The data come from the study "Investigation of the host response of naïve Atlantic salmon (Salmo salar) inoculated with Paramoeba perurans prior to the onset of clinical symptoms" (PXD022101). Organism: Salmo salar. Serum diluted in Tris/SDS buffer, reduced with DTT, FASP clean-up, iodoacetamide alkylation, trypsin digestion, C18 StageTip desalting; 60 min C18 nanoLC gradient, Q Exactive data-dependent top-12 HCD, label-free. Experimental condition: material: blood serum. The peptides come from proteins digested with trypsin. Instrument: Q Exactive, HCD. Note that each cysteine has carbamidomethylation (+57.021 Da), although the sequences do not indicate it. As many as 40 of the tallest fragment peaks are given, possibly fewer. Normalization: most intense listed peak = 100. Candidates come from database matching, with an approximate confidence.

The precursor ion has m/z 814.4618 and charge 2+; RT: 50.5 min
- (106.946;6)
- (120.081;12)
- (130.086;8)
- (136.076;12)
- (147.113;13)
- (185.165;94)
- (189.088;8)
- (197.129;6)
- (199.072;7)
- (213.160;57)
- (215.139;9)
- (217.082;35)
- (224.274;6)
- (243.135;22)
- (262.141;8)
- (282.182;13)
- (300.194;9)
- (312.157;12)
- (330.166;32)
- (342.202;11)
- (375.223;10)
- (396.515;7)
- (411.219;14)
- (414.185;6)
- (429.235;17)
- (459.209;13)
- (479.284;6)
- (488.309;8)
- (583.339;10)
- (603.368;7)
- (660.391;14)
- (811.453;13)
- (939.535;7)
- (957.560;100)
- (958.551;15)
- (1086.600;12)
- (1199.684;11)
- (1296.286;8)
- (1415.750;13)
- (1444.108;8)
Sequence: VISELEPSLTALLDK (99%)
Modifications: none
Formula: C73H126N16O25
Mass error: +0.6 ppm
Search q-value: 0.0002
Protein: Cholesteryl ester transfer protein (LOC106560849, A0A1S3KM58)
Protein positions: 442-456
Observed mass: 1626.909 Da
Order not shown by the fragments: V1-I2, P7-L9, T10-A11
Fragment ions: y1 147.113 | y2 262.141 | y3 375.223 | y4 488.309 | y6 660.391 | y9 957.560 | y9^2 479.284 | y10 1086.600 | y11 1199.684 | y13 1415.750 | b2 213.160 | b3 300.194 | b4 429.235 | y1-NH3 130.086 | y9-H2O 939.535 | b3-H2O 282.182 | b4-H2O 411.219 | a2 185.165 | SE-CO internal 189.088 | LT-H2O internal 197.129 | SE-H2O internal 199.072 | LT internal 215.139 | SE internal 217.082 | EL internal 243.135 | ISE-H2O internal 312.157 | ISE internal 330.166 | LLD internal 342.202 | SELE internal 459.209